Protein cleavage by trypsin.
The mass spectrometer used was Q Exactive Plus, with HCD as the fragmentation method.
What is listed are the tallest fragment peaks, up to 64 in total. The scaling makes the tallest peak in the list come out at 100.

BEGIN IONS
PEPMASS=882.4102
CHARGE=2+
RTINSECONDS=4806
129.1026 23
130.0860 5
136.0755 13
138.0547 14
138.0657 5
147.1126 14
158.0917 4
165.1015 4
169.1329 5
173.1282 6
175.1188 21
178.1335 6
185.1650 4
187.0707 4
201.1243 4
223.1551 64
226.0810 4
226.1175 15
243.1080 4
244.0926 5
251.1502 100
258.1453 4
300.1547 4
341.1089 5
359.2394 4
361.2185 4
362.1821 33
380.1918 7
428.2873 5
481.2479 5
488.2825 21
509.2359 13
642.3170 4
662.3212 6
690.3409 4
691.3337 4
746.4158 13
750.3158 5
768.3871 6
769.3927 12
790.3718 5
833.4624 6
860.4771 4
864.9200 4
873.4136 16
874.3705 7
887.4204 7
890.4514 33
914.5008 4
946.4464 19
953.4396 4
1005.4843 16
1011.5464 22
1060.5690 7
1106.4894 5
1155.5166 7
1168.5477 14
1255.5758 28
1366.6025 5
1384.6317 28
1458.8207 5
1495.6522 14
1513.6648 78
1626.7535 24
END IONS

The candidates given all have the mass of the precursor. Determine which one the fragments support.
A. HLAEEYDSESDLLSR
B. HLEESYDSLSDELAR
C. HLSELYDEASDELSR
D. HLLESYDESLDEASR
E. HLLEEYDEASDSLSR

Option B, HLEESYDSLSDELAR. Compare the matched b and y ions: 4 for A, 14 for B, 4 for C, 5 for D and 4 for E.

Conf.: firm, 99%
Ion assignments: 136.0755 imm Y, 158.0917 y1-NH3, 173.1282 internal-SL-CO, 175.1188 y1, 201.1243 internal-SL, 223.1551 a2, 251.1502 b2, 359.2394 y3, 362.1821 b3-H2O, 380.1918 b3, 488.2825 y4, 509.2359 b4, 690.3409 y6, 890.4514 y8, 1005.4843 y9, 1168.5477 y10, 1255.5758 y11, 1366.6025 y12-H2O, 1384.6317 y12, 1495.6522 y13-H2O, 1513.6648 y13, 1626.7535 y14